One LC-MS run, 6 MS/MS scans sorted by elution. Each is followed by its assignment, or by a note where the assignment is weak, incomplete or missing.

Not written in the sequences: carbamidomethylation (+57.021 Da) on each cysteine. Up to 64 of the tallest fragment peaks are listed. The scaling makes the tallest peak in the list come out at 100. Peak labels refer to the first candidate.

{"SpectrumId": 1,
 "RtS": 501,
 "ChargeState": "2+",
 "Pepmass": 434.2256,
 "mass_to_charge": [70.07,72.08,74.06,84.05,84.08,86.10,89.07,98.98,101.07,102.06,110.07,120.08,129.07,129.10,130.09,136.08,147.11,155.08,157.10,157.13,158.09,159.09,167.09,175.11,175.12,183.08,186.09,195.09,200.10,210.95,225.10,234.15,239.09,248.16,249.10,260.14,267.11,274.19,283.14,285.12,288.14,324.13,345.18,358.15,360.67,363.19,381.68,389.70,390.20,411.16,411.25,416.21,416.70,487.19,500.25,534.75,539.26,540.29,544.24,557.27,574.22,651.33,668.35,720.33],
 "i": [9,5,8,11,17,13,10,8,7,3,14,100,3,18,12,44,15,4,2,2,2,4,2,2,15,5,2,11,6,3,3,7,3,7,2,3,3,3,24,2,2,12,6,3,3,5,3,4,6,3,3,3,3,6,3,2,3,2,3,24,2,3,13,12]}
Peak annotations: 175.12 -> y1; 274.19 -> y2; 411.25 -> y3; 540.29 -> y4; 668.35 -> y5; 200.10 -> b2; 158.09 -> y1-NH3; 651.33 -> y5-NH3; 389.70 -> y6-H2O++; 390.20 -> y6-NH3++; 183.08 -> b2-NH3; 72.08 -> immonium V; 84.05 -> immonium E-H2O; 101.07 -> immonium Q; 102.06 -> immonium E; 110.07 -> immonium H
Top hit: AQQEHVR (85%)
Chemical formula: C35H58N14O12
Monoisotopic mass: 866.4359 Da
Order not fixed by the main ion series: A1-Q2

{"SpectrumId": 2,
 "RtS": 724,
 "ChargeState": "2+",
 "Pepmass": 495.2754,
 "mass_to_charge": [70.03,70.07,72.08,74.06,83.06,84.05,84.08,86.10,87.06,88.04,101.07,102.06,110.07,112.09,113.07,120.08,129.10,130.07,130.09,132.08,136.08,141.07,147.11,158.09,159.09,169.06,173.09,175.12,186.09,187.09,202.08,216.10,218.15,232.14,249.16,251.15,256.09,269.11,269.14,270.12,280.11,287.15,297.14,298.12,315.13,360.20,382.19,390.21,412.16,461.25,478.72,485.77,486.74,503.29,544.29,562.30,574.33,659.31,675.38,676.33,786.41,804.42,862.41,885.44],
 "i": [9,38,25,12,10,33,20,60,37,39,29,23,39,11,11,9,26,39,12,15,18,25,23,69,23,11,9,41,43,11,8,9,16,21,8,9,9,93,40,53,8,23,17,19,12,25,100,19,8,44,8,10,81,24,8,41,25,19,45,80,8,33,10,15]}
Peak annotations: 147.11 -> y1; 390.21 -> y3; 461.25 -> y4; 574.33 -> y5; 675.38 -> y6; 202.08 -> b2; 786.41 -> b7; 129.10 -> y1-H2O; 130.09 -> y1-NH3; 87.06 -> a1; 74.06 -> immonium T; 84.08 -> immonium K-NH3; 86.10 -> immonium L/I; 159.09 -> immonium W
Top hit: NSITLAWGK (95%)
Chemical formula: C45H72N12O13
Monoisotopic mass: 988.5342 Da
Order not fixed by the main ion series: N1-S2

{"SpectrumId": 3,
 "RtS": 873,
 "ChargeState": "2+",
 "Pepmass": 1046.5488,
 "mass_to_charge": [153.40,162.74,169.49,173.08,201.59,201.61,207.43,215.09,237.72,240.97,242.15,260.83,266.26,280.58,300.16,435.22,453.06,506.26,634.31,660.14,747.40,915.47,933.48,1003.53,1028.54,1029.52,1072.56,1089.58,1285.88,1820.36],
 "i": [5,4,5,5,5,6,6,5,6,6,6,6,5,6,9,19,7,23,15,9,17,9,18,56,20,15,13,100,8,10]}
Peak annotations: 435.22 -> y5; 506.26 -> y6; 634.31 -> y7; 747.40 -> y8; 933.48 -> y10; 915.47 -> y10-H2O; 1029.52 -> y11-NH3; 1028.54 -> b9-NH3; 300.16 -> internal LGE
Top hit: EVGAEFQKRLGELQASSGGK picked at isotope +1 (90%)
Chemical formula: C89H147N27O31
Monoisotopic mass: 2090.0756 Da
Order not fixed by the main ion series: E1-L10, G11-E12, S16-K20

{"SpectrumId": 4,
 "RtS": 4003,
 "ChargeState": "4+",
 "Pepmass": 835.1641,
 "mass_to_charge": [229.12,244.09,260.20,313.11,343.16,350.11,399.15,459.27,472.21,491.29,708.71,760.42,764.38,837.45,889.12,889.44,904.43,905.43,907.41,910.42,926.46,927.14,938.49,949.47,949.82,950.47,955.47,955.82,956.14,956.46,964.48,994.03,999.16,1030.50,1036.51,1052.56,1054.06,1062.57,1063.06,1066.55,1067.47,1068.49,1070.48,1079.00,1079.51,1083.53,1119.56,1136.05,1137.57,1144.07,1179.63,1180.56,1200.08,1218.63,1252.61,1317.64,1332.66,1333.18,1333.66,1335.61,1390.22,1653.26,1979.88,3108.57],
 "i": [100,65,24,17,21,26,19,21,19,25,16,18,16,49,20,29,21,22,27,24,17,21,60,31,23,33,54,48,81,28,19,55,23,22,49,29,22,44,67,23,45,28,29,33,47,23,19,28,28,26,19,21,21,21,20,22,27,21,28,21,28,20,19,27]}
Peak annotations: 260.20 -> y2; 837.45 -> y7; 938.49 -> y8; 1066.55 -> y9; 1179.63 -> y10; 994.03 -> y18++; 1062.57 -> y19++; 708.71 -> y19+++; 1332.66 -> y23++; 926.46 -> y24+++; 955.47 -> y25+++; 1036.51 -> y27+++; 1079.51 -> y28+++; 229.12 -> b2; 343.16 -> b3; 472.21 -> b4; 1079.00 -> b19++; 1054.06 -> y19-NH3++; 1070.48 -> b19-NH3++
Top hit: VENESLDDFYHGLRPPTADLQTSFQNTLK picked at isotope +2 (99%)
Chemical formula: C147H223N39O50
Monoisotopic mass: 3334.6106 Da
Order not fixed by the main ion series: D7-Y10, G12-D19, S23-T27, L28-K29

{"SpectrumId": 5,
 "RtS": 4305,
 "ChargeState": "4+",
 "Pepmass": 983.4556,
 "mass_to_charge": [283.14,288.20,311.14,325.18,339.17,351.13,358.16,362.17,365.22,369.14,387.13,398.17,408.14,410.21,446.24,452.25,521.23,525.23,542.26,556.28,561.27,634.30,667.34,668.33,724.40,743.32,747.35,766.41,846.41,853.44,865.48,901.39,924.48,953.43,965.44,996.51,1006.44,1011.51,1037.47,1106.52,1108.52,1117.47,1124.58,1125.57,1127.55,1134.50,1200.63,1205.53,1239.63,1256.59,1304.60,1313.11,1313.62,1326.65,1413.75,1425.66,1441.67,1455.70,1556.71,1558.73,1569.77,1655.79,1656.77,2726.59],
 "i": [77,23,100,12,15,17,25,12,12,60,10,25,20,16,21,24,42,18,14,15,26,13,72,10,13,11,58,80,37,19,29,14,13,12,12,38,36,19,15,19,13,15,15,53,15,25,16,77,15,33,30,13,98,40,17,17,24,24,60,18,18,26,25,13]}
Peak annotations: 446.24 -> y4; 561.27 -> y5; 747.35 -> y6; 846.41 -> y7; 1006.44 -> y8; 1134.50 -> y9; 1205.53 -> y10; 1304.60 -> y11; 358.16 -> b3; 521.23 -> b4; 634.30 -> b5; 1117.47 -> y9-NH3; 408.14 -> internal DEY
Top hit: IDEYIQEYEFTSEHPTPSESQLVAQCVWDEAAR picked at isotope +3 (90%)
Chemical formula: C172H251N43O61S
Monoisotopic mass: 3926.7581 Da
Order not fixed by the main ion series: I1-E3, Q6-L22, E30-R33

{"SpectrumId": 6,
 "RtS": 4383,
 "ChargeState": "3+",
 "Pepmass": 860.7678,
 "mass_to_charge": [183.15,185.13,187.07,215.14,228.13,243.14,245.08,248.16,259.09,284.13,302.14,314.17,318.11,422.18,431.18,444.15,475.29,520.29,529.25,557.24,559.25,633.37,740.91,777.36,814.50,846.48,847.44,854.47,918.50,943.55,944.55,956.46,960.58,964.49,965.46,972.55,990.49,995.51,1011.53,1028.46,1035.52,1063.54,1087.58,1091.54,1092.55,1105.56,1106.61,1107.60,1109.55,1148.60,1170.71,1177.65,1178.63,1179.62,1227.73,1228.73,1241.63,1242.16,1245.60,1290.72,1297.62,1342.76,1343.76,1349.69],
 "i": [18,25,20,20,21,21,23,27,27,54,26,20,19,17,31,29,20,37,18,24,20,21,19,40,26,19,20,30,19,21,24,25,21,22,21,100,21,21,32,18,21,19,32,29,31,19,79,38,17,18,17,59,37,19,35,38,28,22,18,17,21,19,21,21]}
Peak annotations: 1109.55 -> y9; 1297.62 -> y11; 185.13 -> b2; 314.17 -> b3; 956.46 -> b9
Top hit: LAELNDSVNVQVSTDELTEEFVK picked at isotope +1 (40%)

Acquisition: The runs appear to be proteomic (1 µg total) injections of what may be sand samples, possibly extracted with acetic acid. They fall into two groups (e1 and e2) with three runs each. Protease used: trypsin. The data were collected using HCD fragmentation.